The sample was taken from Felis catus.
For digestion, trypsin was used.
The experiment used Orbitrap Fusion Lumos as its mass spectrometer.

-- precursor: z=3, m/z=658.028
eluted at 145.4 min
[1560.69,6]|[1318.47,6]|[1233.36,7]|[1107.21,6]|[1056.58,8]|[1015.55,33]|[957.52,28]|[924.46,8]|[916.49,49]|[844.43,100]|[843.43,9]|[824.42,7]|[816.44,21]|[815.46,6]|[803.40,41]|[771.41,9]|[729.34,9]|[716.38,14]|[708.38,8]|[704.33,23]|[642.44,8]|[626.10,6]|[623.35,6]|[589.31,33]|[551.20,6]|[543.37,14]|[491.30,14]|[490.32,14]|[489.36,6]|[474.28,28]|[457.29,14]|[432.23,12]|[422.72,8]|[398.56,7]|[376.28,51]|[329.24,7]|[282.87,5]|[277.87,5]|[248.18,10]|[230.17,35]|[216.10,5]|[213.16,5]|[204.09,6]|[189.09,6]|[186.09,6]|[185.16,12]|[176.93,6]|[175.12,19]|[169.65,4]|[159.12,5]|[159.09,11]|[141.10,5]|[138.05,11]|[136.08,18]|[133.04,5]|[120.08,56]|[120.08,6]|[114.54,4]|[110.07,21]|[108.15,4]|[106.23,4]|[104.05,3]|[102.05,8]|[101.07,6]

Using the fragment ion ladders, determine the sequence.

The precursor at m/z 658.028 with charge 3+ has a neutral mass of 1971.062 Da.

y ladder, read from the C-terminal end, beginning with water plus a proton (19.018):
y1 175.12: +156.10 = R
y3 474.28: +299.16 = a gap consistent with L/I + W
y4 589.31: +115.03 = D
y5 704.33: +115.02 = D
y6 803.40: +99.07 = V
y7 916.49: +113.09 = L/I
y8 1015.55: +99.06 = V
Going from the last y ion to the whole peptide (MH+): 956.52 = a gap, not read here

Reading the b ions from the N-terminus, with a proton (1.007) as the start:
b1 329.24: +328.23 = V with the terminal +229.16
b2 457.29: +128.05 = Q
b(n) 716.38: +259.09 = a gap consistent with C(+57.02) + V, or M + Q
b(n) 844.43: +128.05 = Q
b(n) 957.52: +113.09 = L/I
b(n) 1056.58: +99.06 = V

From these steps alone: (tmt)-VQ<259.09>QLVLVDD<299.16>R. Each L may be isoleucine.

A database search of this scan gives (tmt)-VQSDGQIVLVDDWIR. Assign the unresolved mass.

259.09: SDG, 259.080 by calculation
299.16: WI, 299.163 by calculation
Whole peptide: calculated 1971.063 Da, measured 1971.062.

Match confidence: 99%
Fragment matches:
175.12  y1
474.28  y3
589.31  y4
704.33  y5
803.40  y6
916.49  y7
1015.55  y8
329.24  b1
457.29  b2
716.38  b5
844.43  b6
957.52  b7
1056.58  b8
816.44  a6
185.16  internal IV-28
186.09  internal GQ
213.16  internal IV
216.10  internal QS
101.07  Q immonium
159.09  W immonium
230.17  intact tag